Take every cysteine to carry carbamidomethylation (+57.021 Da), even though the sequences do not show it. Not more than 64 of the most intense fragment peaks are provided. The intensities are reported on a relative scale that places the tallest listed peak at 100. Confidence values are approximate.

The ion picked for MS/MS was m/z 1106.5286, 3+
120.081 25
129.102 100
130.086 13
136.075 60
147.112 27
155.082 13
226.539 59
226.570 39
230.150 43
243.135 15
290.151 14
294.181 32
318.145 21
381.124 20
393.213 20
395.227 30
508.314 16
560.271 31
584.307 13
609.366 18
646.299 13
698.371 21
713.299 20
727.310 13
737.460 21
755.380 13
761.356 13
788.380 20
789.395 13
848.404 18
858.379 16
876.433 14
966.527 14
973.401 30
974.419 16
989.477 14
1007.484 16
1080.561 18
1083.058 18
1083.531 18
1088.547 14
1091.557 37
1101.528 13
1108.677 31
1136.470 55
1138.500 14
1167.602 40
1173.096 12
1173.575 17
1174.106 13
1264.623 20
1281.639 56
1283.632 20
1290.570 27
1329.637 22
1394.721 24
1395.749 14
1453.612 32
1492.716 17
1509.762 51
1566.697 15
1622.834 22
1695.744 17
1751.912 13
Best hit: TKYGCFTDYPGYLEIDLNSNNDKTLTFK
Confidence in the match: 99%
Could also be: nothing close
Mods: only the fixed ones | Protein's organism: Fervidobacterium pennivorans | Neutral mass: 3316.564 Da | Residues the ladder does not order: T1-K2, G4-T7, P10-G11, N21-D22
Peak annotations: 129.102 = y1-H2O, 136.075 = imm. Y, 1281.639 = y11, 1136.470 = b9, 1509.762 = y13, 230.150 = b2, 1167.602 = y10, 1091.557 = y19++, 294.181 = y2, 1453.612 = b12, 560.271 = int(PGYLE), 973.401 = b8, 395.227 = y3, 1290.570 = b11, 147.112 = y1, 120.081 = imm. F, 1394.721 = y12, 1622.834 = y14, 737.460 = y6, 318.145 = int(YPG), 1264.623 = y11-NH3, 393.213 = b3, 381.124 = int(YGC), 609.366 = y5, 1080.561 = y9, 1083.058 = y19-NH3++, 1492.716 = y13-NH3, 1695.744 = b14, 858.379 = b7, 508.314 = y4, 243.135 = int(LE), 1566.697 = b13, 876.433 = y15++, 966.527 = y8, 130.086 = y1-NH3, 727.310 = b12++, 155.082 = int(PG), 1751.912 = y15, 755.380 = y13++, 584.307 = y10++, 1173.096 = y20++

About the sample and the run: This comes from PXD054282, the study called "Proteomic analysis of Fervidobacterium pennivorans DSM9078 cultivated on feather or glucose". The analysed material came from Fervidobacterium pennivorans DSM 9078. Recorded for this sample: strain: DSM 9078; genome: CP003260. Protein digestion was performed with trypsin. Mass spectrometer used: Orbitrap Exploris 480.